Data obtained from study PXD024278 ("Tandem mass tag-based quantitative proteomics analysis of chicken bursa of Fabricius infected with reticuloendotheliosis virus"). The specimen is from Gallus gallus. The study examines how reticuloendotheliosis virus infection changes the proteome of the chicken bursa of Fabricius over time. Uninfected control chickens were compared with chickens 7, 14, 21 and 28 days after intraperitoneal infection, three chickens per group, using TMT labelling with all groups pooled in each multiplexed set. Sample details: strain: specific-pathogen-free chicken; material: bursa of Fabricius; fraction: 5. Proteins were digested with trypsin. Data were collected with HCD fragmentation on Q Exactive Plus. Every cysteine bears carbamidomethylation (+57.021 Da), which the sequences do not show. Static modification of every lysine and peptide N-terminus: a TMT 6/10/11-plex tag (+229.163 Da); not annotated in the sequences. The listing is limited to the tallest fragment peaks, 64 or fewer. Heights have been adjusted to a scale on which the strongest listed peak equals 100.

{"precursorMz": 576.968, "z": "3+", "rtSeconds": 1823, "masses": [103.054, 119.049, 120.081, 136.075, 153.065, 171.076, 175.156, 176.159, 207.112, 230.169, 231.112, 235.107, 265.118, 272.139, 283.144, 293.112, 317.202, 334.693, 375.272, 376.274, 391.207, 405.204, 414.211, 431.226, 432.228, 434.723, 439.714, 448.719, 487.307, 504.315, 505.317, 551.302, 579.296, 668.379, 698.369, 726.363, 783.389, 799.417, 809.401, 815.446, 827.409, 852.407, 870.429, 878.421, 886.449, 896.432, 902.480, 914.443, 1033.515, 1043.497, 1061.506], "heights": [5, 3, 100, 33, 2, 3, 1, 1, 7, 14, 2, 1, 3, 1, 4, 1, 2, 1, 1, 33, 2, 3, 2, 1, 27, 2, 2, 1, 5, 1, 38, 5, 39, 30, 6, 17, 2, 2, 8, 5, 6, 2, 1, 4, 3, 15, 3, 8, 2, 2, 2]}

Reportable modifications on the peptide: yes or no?
No, none.

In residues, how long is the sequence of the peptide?
Length: 10 residues.

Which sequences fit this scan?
{"SDFFTSFYEK": 0.99}

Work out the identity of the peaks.
| m/z | ion |
|---|---|
| 120.081 | imm F |
| 136.075 | imm Y |
| 207.112 | int. SF-CO |
| 230.169 | intact tag |
| 235.107 | int. SF |
| 265.118 | int. YE-CO |
| 293.112 | int. YE |
| 317.202 | b1+ |
| 334.693 | y3++ |
| 376.274 | y1+ |
| 432.228 | b2+ |
| 487.307 | y2-H2O+ |
| 505.317 | y2+ |
| 551.302 | a3+ |
| 579.296 | b3+ |
| 668.379 | y3+ |
| 698.369 | a4+ |
| 726.363 | b4+ |
| 799.417 | a5+ |
| 809.401 | b5-H2O+ |
| 815.446 | y4+ |
| 827.409 | b5+ |
| 886.449 | a6+ |
| 896.432 | b6-H2O+ |
| 902.480 | y5+ |
| 914.443 | b6+ |
| 1033.515 | a7+ |
| 1043.497 | b7-H2O+ |
| 1061.506 | b7+ |

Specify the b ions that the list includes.
b1, b2, b3, b4, b5, b6 and b7.

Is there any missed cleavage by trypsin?
None.